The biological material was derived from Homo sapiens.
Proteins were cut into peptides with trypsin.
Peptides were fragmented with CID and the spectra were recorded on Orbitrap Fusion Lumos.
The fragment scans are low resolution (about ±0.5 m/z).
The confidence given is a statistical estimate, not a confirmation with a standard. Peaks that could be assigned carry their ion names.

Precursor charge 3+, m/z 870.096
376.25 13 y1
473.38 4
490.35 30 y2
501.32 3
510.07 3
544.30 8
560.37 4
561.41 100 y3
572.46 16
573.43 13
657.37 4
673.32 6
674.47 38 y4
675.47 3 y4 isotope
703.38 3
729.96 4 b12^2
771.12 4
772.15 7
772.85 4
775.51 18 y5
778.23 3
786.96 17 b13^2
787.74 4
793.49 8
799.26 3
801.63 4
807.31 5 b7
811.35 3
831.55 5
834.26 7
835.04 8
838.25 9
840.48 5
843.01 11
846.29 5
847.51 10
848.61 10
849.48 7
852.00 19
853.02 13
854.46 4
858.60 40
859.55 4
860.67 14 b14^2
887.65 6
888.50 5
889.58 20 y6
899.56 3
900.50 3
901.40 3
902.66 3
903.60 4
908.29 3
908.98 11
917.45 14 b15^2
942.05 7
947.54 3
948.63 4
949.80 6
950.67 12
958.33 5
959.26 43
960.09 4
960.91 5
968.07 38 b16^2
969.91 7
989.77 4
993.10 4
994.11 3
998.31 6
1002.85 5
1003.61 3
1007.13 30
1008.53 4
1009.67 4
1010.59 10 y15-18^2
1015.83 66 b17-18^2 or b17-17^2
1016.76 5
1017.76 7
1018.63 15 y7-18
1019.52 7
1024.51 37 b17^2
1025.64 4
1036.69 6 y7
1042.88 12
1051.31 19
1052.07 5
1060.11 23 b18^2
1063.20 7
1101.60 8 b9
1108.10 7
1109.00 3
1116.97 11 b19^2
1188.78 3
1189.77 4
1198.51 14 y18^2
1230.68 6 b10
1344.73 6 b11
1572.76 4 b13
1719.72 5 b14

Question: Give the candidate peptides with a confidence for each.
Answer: NVNNEVHFFENNNFNTIANK(tmt) (very strong, 99%)

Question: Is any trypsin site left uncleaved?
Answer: Missed cleavages: none.